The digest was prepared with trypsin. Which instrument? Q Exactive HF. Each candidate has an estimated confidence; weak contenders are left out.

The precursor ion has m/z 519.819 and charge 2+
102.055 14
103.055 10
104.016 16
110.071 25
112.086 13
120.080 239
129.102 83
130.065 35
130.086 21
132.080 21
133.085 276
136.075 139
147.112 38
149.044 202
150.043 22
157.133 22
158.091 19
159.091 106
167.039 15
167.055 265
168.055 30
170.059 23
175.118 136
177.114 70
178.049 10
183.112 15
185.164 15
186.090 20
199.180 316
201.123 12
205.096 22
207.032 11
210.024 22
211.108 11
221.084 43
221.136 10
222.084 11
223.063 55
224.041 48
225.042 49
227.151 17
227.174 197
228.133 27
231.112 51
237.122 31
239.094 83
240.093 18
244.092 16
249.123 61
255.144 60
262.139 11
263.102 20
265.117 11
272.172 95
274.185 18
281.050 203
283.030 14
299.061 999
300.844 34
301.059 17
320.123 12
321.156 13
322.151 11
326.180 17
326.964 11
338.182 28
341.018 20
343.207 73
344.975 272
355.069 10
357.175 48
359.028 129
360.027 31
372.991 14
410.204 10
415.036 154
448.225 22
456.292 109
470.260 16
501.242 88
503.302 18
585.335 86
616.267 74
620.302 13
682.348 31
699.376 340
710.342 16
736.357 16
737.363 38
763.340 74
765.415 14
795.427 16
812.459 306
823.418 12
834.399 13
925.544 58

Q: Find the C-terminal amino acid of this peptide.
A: R = arginine.

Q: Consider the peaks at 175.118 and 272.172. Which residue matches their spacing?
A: The residue mass of proline (P) is 97.053, which matches the gap of 97.054.

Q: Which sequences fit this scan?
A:
* LLINELAPR (prob. 99%)

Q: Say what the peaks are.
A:
mz,ion
102.055,immonium E
112.086,immonium R-NH3
158.091,y1-NH3
175.118,y1
199.180,a2
227.174,b2
255.144,y2-NH3
272.172,y2
326.180,y3-NH3
343.207,y3
357.175,int(INE)
456.292,y4
470.260,int(LINE)
585.335,y5
682.348,y6-NH3
699.376,y6
795.427,y7-NH3
812.459,y7
925.544,y8

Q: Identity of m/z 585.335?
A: You are looking at y5 at m/z 585.335, which corresponds to the last 5 residues (ELAPR), charge 1+.

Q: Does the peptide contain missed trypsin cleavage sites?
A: No site was missed.

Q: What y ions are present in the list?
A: y1, y2, y3, y4, y5, y6, y7 and y8.